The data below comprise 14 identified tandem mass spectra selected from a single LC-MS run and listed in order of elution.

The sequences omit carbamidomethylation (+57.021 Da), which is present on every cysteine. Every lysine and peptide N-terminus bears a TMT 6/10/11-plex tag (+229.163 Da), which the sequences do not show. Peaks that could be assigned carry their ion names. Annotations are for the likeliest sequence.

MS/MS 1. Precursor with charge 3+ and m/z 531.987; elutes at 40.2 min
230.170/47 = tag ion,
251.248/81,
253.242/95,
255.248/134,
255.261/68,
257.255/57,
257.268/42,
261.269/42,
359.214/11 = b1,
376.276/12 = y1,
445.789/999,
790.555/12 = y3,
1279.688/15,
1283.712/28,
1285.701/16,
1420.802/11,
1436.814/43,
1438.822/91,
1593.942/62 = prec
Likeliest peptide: ETSQEGKK
P(correct): 0.90

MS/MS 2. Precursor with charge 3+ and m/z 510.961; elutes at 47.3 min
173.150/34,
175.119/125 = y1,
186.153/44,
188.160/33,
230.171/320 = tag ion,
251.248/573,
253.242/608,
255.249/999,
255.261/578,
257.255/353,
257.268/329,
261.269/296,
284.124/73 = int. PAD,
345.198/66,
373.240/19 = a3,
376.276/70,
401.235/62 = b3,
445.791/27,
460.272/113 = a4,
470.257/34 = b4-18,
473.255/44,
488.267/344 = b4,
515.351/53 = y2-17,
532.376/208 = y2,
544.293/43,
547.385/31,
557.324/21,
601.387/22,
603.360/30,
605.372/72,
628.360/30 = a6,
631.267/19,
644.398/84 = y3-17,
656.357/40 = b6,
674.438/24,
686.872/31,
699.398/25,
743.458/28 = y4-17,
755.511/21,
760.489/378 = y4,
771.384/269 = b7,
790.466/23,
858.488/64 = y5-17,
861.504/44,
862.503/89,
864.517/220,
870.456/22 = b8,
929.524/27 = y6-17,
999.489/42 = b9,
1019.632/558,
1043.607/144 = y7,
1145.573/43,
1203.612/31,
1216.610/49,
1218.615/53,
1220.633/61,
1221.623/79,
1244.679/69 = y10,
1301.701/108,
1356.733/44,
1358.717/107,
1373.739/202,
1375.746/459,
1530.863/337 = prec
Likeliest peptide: GGGSPADVEKR
P(correct): 0.99

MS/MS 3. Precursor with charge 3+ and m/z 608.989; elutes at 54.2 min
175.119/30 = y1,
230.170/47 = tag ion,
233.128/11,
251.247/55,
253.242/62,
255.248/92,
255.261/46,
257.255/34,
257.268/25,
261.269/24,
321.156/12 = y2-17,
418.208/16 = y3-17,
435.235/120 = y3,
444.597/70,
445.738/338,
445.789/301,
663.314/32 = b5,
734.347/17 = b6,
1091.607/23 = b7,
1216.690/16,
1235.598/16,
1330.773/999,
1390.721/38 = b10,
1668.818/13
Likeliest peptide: SSGSDAKPSDPYR
P(correct): 0.90

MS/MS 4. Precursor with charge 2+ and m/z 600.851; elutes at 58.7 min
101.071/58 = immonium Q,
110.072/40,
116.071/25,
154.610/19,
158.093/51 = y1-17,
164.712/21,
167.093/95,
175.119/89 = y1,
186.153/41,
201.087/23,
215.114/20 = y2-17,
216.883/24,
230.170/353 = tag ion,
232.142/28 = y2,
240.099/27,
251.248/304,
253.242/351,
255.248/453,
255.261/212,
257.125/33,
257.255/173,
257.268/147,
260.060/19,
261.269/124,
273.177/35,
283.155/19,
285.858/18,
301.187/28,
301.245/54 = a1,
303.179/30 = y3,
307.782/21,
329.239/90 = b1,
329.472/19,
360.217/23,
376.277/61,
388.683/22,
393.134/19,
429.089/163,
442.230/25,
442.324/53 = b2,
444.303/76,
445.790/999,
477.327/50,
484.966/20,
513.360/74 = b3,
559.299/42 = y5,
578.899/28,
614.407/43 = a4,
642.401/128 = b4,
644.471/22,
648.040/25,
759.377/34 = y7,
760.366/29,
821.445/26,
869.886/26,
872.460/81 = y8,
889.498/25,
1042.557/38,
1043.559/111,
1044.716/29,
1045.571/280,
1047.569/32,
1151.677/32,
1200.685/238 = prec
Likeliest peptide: VLAEQQAGR
P(correct): 0.90

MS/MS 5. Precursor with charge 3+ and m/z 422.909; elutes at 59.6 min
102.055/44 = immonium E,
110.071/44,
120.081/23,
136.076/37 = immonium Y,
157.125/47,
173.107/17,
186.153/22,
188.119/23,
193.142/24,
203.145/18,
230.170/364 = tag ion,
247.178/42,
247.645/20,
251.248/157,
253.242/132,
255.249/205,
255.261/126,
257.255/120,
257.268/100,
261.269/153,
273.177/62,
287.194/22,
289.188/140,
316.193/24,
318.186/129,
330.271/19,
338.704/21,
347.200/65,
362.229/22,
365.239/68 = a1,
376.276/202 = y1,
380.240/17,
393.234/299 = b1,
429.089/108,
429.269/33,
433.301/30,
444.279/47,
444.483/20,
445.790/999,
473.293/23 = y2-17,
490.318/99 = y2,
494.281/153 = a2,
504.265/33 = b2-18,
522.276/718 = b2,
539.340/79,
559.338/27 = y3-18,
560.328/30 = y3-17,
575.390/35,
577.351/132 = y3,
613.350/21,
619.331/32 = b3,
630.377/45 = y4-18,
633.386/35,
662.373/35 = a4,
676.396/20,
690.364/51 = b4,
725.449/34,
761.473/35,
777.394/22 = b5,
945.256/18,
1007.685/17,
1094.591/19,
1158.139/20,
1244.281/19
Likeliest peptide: YEPASNK
P(correct): 0.99

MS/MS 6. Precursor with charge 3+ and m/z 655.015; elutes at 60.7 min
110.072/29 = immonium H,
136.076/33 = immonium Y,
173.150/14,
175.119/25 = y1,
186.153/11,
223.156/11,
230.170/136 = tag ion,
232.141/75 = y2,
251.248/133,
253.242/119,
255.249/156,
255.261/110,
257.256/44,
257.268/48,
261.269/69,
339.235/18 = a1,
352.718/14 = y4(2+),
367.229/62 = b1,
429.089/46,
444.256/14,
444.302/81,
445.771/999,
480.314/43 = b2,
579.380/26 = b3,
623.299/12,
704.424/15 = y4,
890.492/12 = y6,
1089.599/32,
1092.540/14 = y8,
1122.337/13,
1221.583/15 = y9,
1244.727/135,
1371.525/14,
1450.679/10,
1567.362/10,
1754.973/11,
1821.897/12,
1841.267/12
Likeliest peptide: HLVYESDADKDGR
P(correct): 0.90

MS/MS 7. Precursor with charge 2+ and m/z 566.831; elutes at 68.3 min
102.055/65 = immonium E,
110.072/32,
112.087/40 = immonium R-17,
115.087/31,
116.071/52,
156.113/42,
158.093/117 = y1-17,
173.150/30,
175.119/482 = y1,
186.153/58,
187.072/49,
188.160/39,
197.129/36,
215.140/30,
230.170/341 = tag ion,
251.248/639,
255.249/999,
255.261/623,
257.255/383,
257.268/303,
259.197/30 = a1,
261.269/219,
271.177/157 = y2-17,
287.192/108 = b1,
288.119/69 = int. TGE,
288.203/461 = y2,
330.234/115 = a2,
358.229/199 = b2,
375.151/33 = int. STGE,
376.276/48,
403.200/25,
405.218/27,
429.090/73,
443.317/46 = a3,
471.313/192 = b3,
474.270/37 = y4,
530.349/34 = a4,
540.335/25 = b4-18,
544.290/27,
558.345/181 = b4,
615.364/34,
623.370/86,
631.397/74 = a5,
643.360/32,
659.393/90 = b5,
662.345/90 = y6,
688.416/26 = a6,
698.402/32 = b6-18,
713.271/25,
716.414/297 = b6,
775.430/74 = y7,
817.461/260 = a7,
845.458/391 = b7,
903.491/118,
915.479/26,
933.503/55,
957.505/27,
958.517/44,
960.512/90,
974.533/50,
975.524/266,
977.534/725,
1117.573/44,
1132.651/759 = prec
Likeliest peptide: GALSTGEIR
P(correct): 0.99

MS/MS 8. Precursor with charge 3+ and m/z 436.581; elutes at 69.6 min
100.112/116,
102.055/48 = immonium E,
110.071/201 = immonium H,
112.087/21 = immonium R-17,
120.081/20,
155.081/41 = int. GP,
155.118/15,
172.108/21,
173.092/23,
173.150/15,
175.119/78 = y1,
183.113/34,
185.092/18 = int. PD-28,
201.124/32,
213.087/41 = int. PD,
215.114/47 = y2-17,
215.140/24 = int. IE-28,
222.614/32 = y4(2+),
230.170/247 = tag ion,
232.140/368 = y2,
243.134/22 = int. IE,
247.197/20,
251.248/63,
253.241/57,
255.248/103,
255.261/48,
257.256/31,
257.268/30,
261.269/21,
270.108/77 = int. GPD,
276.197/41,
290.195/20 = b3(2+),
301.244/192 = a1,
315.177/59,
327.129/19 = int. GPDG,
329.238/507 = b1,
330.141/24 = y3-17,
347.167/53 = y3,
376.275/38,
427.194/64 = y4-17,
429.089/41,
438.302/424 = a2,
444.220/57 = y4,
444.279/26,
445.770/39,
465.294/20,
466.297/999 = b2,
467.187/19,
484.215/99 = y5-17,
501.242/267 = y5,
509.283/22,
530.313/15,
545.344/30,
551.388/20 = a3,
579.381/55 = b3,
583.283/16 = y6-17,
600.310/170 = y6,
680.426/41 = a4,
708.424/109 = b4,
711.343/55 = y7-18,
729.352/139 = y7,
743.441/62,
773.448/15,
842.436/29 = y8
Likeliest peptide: VHIEVGPDGR
P(correct): 0.99

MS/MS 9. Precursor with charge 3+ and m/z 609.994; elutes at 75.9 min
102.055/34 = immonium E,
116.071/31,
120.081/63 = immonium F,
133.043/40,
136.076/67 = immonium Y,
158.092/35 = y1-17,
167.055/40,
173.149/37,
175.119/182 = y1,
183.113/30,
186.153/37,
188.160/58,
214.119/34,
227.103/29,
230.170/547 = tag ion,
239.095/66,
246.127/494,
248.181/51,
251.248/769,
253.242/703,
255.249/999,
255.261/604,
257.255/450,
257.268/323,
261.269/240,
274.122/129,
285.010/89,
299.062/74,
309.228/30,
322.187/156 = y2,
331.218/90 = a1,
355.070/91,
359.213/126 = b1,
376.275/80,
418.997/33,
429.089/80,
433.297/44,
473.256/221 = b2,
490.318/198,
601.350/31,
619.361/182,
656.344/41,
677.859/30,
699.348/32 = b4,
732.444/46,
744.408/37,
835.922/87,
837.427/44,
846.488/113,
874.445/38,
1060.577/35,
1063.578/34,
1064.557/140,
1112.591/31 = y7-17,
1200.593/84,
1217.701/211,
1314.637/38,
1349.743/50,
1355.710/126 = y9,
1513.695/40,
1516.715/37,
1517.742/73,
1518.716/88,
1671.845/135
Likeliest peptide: ENPETGKYEFR
P(correct): 0.90

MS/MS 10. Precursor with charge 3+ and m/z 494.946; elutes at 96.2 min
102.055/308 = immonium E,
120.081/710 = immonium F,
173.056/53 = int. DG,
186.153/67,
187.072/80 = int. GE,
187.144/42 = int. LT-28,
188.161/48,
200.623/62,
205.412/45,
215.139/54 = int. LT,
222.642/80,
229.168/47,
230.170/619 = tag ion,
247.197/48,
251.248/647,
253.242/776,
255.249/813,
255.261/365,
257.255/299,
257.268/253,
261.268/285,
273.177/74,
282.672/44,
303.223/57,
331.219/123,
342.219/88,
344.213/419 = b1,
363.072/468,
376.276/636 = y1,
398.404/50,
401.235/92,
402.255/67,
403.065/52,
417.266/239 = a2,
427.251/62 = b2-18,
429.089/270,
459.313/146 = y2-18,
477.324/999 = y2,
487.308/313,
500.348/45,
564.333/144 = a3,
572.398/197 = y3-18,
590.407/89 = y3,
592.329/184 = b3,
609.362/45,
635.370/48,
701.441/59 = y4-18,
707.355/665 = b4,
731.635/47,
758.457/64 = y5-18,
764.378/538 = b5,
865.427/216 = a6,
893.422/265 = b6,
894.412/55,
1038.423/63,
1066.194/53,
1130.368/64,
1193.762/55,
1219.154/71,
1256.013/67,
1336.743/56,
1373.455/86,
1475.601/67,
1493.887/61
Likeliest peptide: NTFDGELTK
P(correct): 0.99

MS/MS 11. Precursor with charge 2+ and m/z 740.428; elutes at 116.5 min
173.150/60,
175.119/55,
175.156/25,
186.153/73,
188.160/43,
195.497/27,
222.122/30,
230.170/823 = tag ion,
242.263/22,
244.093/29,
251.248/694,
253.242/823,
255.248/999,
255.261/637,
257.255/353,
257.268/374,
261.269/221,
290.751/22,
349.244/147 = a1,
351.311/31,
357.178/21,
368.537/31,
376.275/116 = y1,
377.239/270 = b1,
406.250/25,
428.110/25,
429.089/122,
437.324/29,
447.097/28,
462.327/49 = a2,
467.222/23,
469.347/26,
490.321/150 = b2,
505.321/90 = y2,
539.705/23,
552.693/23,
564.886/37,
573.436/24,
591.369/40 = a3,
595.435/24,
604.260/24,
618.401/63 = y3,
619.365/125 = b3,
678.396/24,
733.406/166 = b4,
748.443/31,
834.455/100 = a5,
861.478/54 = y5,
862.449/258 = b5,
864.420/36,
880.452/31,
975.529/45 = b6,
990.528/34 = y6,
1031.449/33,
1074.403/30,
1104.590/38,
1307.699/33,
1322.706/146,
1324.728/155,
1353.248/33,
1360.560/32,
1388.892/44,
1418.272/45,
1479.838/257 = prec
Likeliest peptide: FLENEIEK
P(correct): 0.99

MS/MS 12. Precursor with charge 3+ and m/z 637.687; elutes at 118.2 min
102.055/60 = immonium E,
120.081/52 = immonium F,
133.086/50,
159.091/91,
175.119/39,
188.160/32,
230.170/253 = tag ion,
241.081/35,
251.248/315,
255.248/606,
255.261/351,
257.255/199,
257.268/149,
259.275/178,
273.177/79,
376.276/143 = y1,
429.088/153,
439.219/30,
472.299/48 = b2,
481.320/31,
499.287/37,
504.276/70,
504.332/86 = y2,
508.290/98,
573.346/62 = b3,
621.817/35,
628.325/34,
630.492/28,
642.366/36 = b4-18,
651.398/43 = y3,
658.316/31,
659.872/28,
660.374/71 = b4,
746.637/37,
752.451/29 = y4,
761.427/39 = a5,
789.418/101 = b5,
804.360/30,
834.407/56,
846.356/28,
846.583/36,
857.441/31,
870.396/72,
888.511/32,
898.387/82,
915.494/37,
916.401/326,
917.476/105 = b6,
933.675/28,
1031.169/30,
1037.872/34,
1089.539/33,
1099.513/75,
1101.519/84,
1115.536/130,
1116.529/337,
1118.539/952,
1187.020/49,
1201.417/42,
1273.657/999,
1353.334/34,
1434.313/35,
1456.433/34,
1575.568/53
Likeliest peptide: ELTSEQLETFQK
P(correct): 0.90

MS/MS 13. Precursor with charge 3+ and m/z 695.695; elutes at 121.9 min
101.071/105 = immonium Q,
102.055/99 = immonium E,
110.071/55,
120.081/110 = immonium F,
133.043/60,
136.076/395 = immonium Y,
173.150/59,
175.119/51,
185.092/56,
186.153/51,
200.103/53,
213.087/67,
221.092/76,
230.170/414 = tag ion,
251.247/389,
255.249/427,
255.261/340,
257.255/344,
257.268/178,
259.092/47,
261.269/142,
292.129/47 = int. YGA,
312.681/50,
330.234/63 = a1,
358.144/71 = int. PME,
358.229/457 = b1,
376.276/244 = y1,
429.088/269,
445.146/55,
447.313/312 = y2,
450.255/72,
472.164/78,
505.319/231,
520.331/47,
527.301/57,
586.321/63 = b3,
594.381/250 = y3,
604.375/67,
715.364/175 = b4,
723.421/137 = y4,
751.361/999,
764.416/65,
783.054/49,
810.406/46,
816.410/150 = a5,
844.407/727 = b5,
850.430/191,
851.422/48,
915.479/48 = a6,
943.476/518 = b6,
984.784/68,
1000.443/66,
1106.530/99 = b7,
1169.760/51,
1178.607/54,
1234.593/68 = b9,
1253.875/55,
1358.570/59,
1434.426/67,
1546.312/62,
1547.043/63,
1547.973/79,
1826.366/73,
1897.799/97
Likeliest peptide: QPMEEVYGAQEFAK
P(correct): 0.99

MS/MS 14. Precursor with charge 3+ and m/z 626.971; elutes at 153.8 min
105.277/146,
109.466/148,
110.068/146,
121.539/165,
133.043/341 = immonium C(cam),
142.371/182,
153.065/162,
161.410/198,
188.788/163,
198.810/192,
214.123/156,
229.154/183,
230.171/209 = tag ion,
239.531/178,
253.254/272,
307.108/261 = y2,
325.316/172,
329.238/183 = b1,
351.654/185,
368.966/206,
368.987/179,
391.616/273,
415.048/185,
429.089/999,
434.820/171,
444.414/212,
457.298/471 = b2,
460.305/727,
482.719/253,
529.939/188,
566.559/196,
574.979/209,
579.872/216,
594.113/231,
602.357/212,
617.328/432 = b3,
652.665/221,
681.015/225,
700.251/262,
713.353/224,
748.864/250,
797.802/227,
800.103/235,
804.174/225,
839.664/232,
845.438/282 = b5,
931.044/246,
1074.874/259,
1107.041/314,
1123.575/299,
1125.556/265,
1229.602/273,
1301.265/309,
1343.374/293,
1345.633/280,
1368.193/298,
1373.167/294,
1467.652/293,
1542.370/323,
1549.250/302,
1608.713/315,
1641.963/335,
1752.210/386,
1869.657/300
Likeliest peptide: VQCIDGVMELPTCQ
P(correct): 0.90

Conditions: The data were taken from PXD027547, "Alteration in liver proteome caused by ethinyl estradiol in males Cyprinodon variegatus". This sample is of Cyprinodon variegatus origin. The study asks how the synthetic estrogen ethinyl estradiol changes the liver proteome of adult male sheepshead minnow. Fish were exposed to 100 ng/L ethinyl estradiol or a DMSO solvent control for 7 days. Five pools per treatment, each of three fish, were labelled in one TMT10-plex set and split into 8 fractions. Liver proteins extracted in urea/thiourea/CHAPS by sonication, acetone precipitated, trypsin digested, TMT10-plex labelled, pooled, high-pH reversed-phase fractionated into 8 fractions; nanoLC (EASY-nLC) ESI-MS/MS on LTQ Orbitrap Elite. Sample conditions: run type: fraction series; material: liver; sex: male; TMT mix: 5 ethinyl estradiol 100 ng/L pools and 5 solvent control (DMSO) pools; time: 7 days exposure. Proteolysis: trypsin. For these measurements the instrument was LTQ Orbitrap Elite.